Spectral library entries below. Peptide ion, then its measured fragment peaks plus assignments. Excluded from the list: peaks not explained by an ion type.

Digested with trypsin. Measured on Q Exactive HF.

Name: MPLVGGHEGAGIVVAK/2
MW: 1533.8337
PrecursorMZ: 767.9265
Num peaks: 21
129.1024 96 y1-H2O
130.0866 29 y1-NH3
143.1180 11 internal GI-CO
147.1127 45 y1
171.1136 14 internal GI
183.1491 30 internal PL-CO
200.1399 10 y2-H2O
201.1056 22 a2
211.1447 39 internal PL
218.1491 69 y2
229.0990 18 b2
310.2121 20 internal PLV
317.2170 36 y3
342.1830 100 b3
416.2828 15 y4
714.4511 16 y8
843.4940 12 y9
1094.5947 41 y12
1119.5603 21 b12
1193.6619 12 y13
1218.6263 17 b13
Chance of being right: 0.99